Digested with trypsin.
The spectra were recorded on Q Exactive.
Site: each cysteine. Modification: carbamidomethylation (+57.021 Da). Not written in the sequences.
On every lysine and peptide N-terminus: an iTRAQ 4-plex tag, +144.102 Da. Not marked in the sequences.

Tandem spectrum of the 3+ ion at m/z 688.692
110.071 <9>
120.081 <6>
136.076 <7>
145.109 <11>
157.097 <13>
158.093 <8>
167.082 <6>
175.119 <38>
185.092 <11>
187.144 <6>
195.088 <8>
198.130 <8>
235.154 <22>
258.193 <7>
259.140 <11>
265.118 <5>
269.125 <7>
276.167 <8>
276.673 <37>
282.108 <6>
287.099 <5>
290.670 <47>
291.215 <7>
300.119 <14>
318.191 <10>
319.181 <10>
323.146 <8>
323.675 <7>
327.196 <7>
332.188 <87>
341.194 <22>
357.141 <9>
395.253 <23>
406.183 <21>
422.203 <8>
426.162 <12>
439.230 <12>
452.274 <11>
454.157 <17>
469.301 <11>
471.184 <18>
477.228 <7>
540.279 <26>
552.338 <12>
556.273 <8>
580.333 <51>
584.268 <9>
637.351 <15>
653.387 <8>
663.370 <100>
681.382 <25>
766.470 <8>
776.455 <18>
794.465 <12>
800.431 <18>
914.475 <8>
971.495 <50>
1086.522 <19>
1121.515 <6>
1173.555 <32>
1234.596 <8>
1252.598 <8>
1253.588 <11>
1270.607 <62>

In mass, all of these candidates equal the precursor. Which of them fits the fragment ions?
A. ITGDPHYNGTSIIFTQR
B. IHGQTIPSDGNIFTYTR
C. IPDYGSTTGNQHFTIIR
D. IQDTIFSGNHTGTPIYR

Best fit: B

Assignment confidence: confident
What each peak is: 110.071 immonium H, 120.081 immonium F, 136.076 immonium Y, 145.109 tag ion, 157.097 internal PS-CO, 158.093 y1-NH3, 167.082 internal PS-H2O, 175.119 y1, 185.092 internal PS, 195.088 internal HG, 198.130 b2++, 258.193 b1, 259.140 y2-NH3, 265.118 internal TY, 276.167 y2, 282.108 internal PSD-H2O, 287.099 internal DGN, 290.670 b4++, 300.119 internal PSD, 323.146 internal HGQ, 332.188 b5-H2O++, 341.194 b5++, 357.141 internal PSDG, 395.253 b2, 422.203 y3-NH3, 439.230 y3, 452.274 b3, 471.184 internal PSDGN, 540.279 y4, 552.338 a4, 580.333 b4, 584.268 internal PSDGNI, 653.387 a5, 663.370 b5-H2O, 681.382 b5, 766.470 a6, 776.455 b6-H2O, 794.465 b6, 800.431 y6, 914.475 y7, 971.495 y8, 1086.522 y9, 1173.555 y10, 1252.598 y11-H2O, 1253.588 y11-NH3, 1270.607 y11